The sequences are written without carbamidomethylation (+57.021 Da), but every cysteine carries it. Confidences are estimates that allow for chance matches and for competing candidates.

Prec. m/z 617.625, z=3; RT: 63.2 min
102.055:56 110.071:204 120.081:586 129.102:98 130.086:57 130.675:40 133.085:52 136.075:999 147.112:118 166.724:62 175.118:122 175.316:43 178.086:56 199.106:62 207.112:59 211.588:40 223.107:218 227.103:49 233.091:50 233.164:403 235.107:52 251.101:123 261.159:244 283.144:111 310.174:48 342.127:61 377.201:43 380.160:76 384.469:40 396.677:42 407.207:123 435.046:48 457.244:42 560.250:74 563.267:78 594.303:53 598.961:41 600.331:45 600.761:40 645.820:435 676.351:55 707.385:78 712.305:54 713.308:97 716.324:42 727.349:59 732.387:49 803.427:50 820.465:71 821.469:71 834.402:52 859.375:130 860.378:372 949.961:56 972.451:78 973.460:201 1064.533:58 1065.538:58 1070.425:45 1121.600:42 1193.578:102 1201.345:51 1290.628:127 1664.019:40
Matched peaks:
y1 +K	147.112
y2 +Y	310.174
y3 +F	457.244
y4 +H	594.303
y5 +L	707.385
y6 +I	820.465
y8 +DE	1064.533
y9 +E	1193.578
y10 +P	1290.628
y10++	645.820
y11++ +Y	727.349
y13+++ +SF	563.267
b2 +YS	251.101
y1-H2O	129.102
y1-NH3	130.086
b2-H2O	233.091
b3-H2O	380.160
a2	223.107
int. PE-CO	199.106
int. SF-CO	207.112
int. PE	227.103
int. SF	235.107
int. PED	342.127
imm. E	102.055
imm. H	110.071
imm. F	120.081
imm. Y	136.075
y6 iso1	821.469
y8 iso1	1065.538
Candidates, best first: {"YSFYPEDEILHFYK": 0.99}
Matched intensity: 57%
Protein match: Occludin (OCLN, Q16625)
Taxon: Homo sapiens
Residues the ladder does not order: D7-E8

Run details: The sample comes from Homo sapiens. Recorded for this sample: clinical group: histologically normal; time: adult; material: lung; extract: SDS-PAGE gel protein fractionation; method: gel fractionation, LTQ Orbitrap Velos; fraction: 25. Fragmentation mode: HCD.